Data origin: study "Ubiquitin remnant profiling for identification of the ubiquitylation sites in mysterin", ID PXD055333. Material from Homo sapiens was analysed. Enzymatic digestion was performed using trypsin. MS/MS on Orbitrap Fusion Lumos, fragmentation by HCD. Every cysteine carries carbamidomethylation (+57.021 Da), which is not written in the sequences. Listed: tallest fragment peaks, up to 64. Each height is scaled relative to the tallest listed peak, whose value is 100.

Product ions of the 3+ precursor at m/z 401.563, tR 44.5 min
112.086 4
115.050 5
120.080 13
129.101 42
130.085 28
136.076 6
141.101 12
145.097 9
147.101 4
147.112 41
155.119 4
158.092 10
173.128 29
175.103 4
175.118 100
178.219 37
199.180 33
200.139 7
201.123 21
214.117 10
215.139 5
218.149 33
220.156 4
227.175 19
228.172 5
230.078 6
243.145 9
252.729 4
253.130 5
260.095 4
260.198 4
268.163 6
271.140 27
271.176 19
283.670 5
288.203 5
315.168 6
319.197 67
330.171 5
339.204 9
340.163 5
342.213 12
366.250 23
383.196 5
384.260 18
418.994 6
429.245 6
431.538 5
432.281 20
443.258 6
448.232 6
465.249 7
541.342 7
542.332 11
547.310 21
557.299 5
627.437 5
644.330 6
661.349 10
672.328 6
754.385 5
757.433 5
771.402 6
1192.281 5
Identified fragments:
147.112 y1 +K
218.149 y2 +A
319.197 y3 +T
432.281 y4 +I
547.310 y5 +D
661.349 y6 +N
342.213 b2 +VK(+114.04)
429.245 b3 +S
542.332 b4 +L
771.402 b6 +ND
129.101 y1-H2O
130.085 y1-NH3
200.139 y2-H2O
201.123 y2-NH3
644.330 y6-NH3
315.168 int. SLN
443.258 int. K(+114.04)SL
Hits:
1. VK(+114.04)SLNDITAK [0.99]
Elemental formula: C51H91N15O18; Intensity explained: 39%; Cleavages seen: 8 of 9; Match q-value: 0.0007; Protein match: ATP synthase peripheral stalk subunit OSCP, mitochondrial (ATP5PO, P48047); Protein's organism: Homo sapiens